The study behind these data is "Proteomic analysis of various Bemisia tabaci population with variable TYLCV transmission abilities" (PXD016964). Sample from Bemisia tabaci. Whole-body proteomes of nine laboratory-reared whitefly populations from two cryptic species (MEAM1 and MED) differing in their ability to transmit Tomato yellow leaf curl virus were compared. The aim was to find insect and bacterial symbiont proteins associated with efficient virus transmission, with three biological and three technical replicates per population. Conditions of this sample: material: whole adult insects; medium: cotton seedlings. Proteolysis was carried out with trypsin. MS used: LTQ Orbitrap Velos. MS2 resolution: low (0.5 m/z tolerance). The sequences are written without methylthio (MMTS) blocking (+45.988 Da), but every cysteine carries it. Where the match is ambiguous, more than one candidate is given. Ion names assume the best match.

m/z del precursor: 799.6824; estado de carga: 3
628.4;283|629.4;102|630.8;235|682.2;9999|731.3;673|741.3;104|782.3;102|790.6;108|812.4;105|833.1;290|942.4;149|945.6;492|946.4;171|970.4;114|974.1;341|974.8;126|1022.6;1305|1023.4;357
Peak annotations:
833.1: y15²⁺
630.8: y17³⁺ +PQ
974.1: y18²⁺ +G
1022.6: y19²⁺ +P
731.3: y20³⁺ +F
682.2: b12²⁺ or y19³⁺
Leading candidate: CGFPGPQGPYYCGVGADKVYAR
How sure: toss-up